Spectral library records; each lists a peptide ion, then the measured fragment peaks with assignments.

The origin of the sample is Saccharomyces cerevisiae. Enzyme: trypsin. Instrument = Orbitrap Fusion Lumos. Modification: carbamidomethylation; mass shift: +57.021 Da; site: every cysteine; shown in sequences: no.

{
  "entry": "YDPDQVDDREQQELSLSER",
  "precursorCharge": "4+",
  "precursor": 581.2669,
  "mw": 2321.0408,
  "mz": [173.128, 175.119, 178.275, 213.087, 215.139, 233.092, 243.134, 251.103, 251.150, 262.151, 279.097, 287.153, 290.146, 314.171, 341.145, 357.067, 361.183, 373.183, 391.194, 460.237, 474.267, 484.739, 504.278, 542.240, 542.741, 549.175, 550.751, 553.274, 557.608, 563.277, 563.611, 573.299, 573.335, 591.310, 592.271, 606.268, 617.338, 619.236, 643.341, 660.854, 670.790, 676.320, 681.990, 682.326, 704.393, 706.933, 720.371, 741.310, 745.314, 745.366, 757.885, 771.910, 784.431, 791.406, 793.875, 802.879, 810.336, 833.436, 848.429, 855.468, 901.364, 919.466, 973.956, 1083.469],
  "rel": [8.98, 29.76, 50.15, 11.63, 36.57, 15.97, 59.13, 17.09, 10.55, 10.13, 16.38, 12.37, 8.20, 8.43, 18.46, 9.58, 18.51, 21.20, 8.69, 43.41, 21.44, 8.57, 31.88, 9.96, 10.17, 10.19, 9.14, 20.29, 14.45, 21.81, 26.37, 15.19, 15.31, 100.00, 8.92, 19.06, 13.75, 8.46, 8.72, 11.72, 32.32, 11.11, 17.18, 26.61, 41.41, 8.64, 16.27, 10.03, 10.30, 13.32, 16.59, 15.03, 11.24, 10.85, 8.45, 17.14, 10.87, 11.15, 34.74, 19.09, 8.99, 83.89, 14.37, 9.00],
  "assignment": ["", "y1", "", "", "", "", "", "a2", "", "", "b2", "y5-H2O^2+", "", "", "internal PDQ", "", "", "y3-H2O", "y3", "", "", "", "y4", "", "", "", "", "", "", "", "", "y5-H2O", "", "y5", "", "", "", "b5", "", "", "", "", "y17^3+", "y17^3+ iso1", "y6", "", "", "", "b12^2+", "y12^2+", "", "", "", "", "y13-H2O^2+", "y13^2+", "", "y7", "", "", "", "", "y16^2+", ""]
}
Probability: 98%

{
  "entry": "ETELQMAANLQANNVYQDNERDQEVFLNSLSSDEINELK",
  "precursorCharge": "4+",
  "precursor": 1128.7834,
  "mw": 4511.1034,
  "mz": [178.273, 178.278, 260.196, 295.035, 342.129, 357.176, 360.139, 371.228, 375.202, 376.187, 409.220, 419.141, 427.217, 444.221, 475.253, 503.282, 566.292, 583.272, 601.282, 621.298, 649.280, 656.214, 680.436, 732.320, 745.406, 785.353, 803.359, 819.464, 860.434, 874.395, 921.419, 922.421, 930.413, 947.466, 979.340, 1034.498, 1051.479, 1075.507, 1101.523, 1147.582, 1178.464, 1229.578, 1234.613, 1284.934, 1348.655, 1354.128, 1374.624, 1435.164, 1443.180, 1443.671, 1452.652, 1461.740, 1465.674, 1476.806, 1493.214, 1518.173, 1596.713, 1608.808, 1609.810, 1635.796, 1642.269, 1666.742, 1668.754, 1698.283],
  "rel": [100.00, 74.62, 10.06, 5.37, 11.89, 7.22, 9.98, 6.76, 7.78, 8.50, 8.25, 5.69, 6.26, 10.01, 5.32, 15.47, 5.48, 10.81, 11.21, 13.62, 5.50, 5.32, 5.96, 10.96, 9.15, 5.63, 15.22, 5.50, 16.11, 6.26, 7.50, 8.60, 6.18, 28.83, 6.29, 90.03, 6.43, 6.12, 12.61, 27.28, 8.14, 8.76, 19.58, 5.32, 29.71, 8.45, 7.31, 9.09, 8.66, 20.21, 12.96, 13.75, 6.80, 6.52, 7.11, 9.63, 7.30, 9.48, 11.46, 10.47, 7.19, 6.98, 9.79, 8.37],
  "assignment": ["", "", "y2", "", "b3-H2O", "internal QEV", "b3", "y3-H2O", "internal FLN", "internal EVF", "", "internal SSDE", "", "", "", "y4", "", "b5-H2O", "b5", "", "", "", "", "b6", "y6", "b7-H2O", "b7", "", "y7", "b8", "", "", "", "y8", "", "y9", "", "", "b10", "y10", "", "b11", "y11", "", "y12", "", "", "", "y24^2+", "y24^2+ iso1", "b25^2+", "y13", "", "", "", "", "", "y14", "y14 iso1", "", "y28^2+", "", "", ""]
}
Probability: 99%

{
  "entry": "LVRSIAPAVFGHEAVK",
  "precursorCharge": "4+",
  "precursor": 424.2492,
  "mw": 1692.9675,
  "mz": [157.134, 169.097, 171.113, 173.129, 178.271, 178.276, 185.165, 219.149, 240.134, 262.189, 268.166, 271.195, 284.203, 292.164, 305.161, 306.713, 317.218, 320.674, 324.130, 329.230, 342.156, 352.194, 369.261, 369.682, 394.209, 395.168, 405.201, 408.902, 428.298, 438.282, 440.298, 443.743, 446.261, 456.293, 471.199, 479.262, 494.236, 499.336, 527.330, 527.788, 541.345, 541.382, 542.236, 568.393, 569.377, 570.268, 583.320, 612.419, 613.309, 623.292, 640.341, 640.414, 641.304, 695.420, 712.340, 740.372, 769.399, 787.409, 808.503, 809.393, 811.408, 886.477, 908.462, 957.514],
  "rel": [5.36, 54.98, 5.87, 5.17, 7.25, 29.30, 9.86, 7.00, 4.39, 6.56, 20.85, 100.00, 5.79, 12.63, 9.24, 28.96, 10.52, 7.08, 4.86, 13.65, 5.04, 65.62, 10.28, 10.24, 37.23, 7.94, 20.61, 5.66, 30.71, 4.41, 5.78, 16.38, 13.79, 26.20, 6.90, 19.96, 9.84, 6.29, 37.01, 37.67, 6.10, 44.82, 16.97, 7.92, 67.14, 4.75, 13.38, 32.37, 5.92, 4.34, 48.93, 83.35, 36.50, 9.96, 8.20, 10.48, 5.08, 93.07, 8.42, 8.75, 6.00, 31.45, 6.46, 28.20],
  "assignment": ["", "internal AP", "internal AV", "", "", "", "a2", "", "internal APA", "", "internal PAV", "", "", "y5^2+", "", "", "y3", "y6^2+", "internal GHE", "", "internal FGH", "y10^3+", "b3", "", "y7^2+", "internal GHEA", "", "", "a4", "b4-H2O", "", "y8^2+", "y4", "b4", "internal FGHE", "y9^2+", "", "", "", "y10^2+", "", "a5", "", "", "b5", "", "y5", "a6", "", "", "y6", "b6", "", "", "", "", "y7-H2O", "y7", "b8", "", "", "y8", "", "y9"]
}
Probability: 99%

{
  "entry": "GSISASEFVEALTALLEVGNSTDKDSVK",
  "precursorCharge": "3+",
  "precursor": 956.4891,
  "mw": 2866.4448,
  "mz": [171.113, 175.119, 178.272, 178.277, 197.128, 210.025, 217.082, 240.134, 270.181, 285.119, 300.155, 303.177, 318.145, 327.166, 341.146, 345.176, 364.150, 376.186, 398.204, 431.229, 448.240, 454.230, 494.267, 512.307, 576.335, 595.309, 663.299, 685.360, 727.407, 747.364, 894.475, 925.454, 930.999, 948.466, 993.484, 995.520, 1029.356, 1045.057, 1045.556, 1050.505, 1063.542, 1118.589, 1137.518, 1142.440, 1149.574, 1183.108, 1203.588, 1204.591, 1227.128, 1262.146, 1270.545, 1278.616, 1305.661, 1369.713, 1381.639, 1383.630, 1391.701, 1438.654, 1439.655, 1504.784, 1512.664, 1575.821, 1676.869, 1861.979],
  "rel": [13.39, 31.69, 80.52, 72.07, 13.16, 17.15, 16.58, 37.50, 32.74, 15.37, 22.53, 41.67, 45.12, 18.76, 27.64, 17.91, 21.29, 14.09, 13.53, 33.72, 18.27, 12.89, 13.73, 12.83, 32.79, 14.99, 14.29, 16.78, 16.85, 16.76, 17.11, 12.63, 25.88, 17.32, 29.00, 24.89, 14.43, 15.67, 23.97, 98.93, 13.02, 25.02, 14.22, 18.23, 49.83, 12.62, 22.31, 61.38, 33.01, 22.80, 20.18, 49.90, 38.87, 100.00, 27.32, 21.39, 63.33, 18.40, 20.17, 45.51, 15.64, 36.01, 42.41, 12.57],
  "assignment": ["", "", "", "", "", "", "", "b3-H2O", "", "", "internal VEA", "", "", "b4-H2O", "", "b4", "internal SEF", "internal EFV", "b5-H2O", "", "y4", "", "", "", "y5", "", "", "", "", "", "", "", "y18^2+", "", "y9", "y19^2+", "", "y20^2+", "y20^2+ iso1", "y10", "", "y21^2+", "", "", "y11", "y22^2+", "", "", "", "y24^2+", "", "y12", "y25^2+", "", "", "", "y13", "", "", "y14", "", "y15", "y16", ""]
}
Probability: 99%